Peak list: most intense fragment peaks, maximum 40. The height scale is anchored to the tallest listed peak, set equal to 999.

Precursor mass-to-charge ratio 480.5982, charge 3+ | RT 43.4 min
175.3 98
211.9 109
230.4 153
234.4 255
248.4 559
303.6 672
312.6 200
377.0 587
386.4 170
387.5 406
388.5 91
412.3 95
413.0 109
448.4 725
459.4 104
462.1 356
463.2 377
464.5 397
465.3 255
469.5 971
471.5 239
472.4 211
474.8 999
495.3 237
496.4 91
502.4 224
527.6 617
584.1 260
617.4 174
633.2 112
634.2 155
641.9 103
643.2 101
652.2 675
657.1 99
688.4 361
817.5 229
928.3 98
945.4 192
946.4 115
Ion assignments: 474.8 p-H2O+++ | 652.2 y9++ | 527.6 b7++ | 377.0 b4++ | 248.4 b2++ | 387.5 y3+ | 688.4 y6+ | 584.1 b8++ | 495.3 b2+ | 817.5 y7+ | 502.4 y4+ | 312.6 b3++ | 945.4 y8+ | 617.4 y5+ | 946.4 y8+ isotope | 633.2 b9++ | 175.3 y1+ | 412.3 b5++ | 496.4 b2+ isotope | 388.5 y3+ isotope
What it could be:
* HK[TMT6plex]QEADDIVR | 0.99
Mods: a TMT 6/10/11-plex tag on K2
Formula: C58[13C]4H103N18[15N]O20
Precursor mass error: -0.2 ppm
Matched intensity: 53%
Bond coverage: 9 of 9
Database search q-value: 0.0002
Protein: Laminin subunit gamma-1 (Lamc1, P02468)
Stretches of unproven order: none

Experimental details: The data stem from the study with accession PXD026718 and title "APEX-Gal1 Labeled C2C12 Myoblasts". The sample was prepared from Mus musculus. Sample conditions: strain: C2C12; material: myoblast cells; treatment: APEX-galectin-1 proximity labeling; extract: streptavidin enrichment of biotinylated proteins. Cleaved with trypsin. Peptides were fragmented with CID and the spectra were recorded on Orbitrap Fusion. Fragment m/z values are accurate only to about 0.5.